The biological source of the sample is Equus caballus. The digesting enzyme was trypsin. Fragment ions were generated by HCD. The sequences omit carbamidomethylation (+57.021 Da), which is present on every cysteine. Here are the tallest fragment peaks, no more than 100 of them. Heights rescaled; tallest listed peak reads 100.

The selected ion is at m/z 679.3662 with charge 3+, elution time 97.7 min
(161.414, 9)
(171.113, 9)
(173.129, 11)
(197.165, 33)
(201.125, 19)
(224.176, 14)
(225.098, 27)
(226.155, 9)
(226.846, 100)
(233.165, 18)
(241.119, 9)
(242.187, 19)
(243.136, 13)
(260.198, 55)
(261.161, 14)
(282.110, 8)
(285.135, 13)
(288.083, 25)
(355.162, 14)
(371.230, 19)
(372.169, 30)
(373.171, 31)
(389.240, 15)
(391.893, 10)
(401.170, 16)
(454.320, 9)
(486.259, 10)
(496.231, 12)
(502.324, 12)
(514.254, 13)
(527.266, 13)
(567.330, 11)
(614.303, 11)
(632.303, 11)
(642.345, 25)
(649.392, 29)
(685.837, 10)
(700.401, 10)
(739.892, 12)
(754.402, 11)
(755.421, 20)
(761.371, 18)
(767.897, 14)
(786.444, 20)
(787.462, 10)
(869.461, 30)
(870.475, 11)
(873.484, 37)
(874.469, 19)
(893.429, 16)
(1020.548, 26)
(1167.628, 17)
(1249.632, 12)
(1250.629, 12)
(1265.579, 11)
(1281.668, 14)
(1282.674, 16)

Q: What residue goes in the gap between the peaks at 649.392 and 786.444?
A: Subtraction gives 137.052, which matches the residue mass of histidine (H) (137.059).

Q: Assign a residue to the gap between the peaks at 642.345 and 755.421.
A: The step is 113.076; leucine or isoleucine (L/I) has residue mass 113.084 and matches it.

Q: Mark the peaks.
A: 224.176 (b2-H2O), 242.187 (b2), 260.198 (y2), 288.083 (int GN[Deamidated]D), 371.230 (y3-H2O), 372.169 (int FSH), 389.240 (y3), 401.170 (int IGN[Deamidated]D), 502.324 (y4), 642.345 (b6), 649.392 (y5), 685.837 (b12-NH3(2+)), 755.421 (b7), 767.897 (b13(2+)), 786.444 (y6), 869.461 (b8), 873.484 (y7), 1020.548 (y8), 1167.628 (y9), 1250.629 (b11), 1281.668 (y10), 1282.674 (y10 iso1)

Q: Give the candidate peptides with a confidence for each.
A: KIGN[Deamidated]DLLNFFSHFIELK - very likely, 90%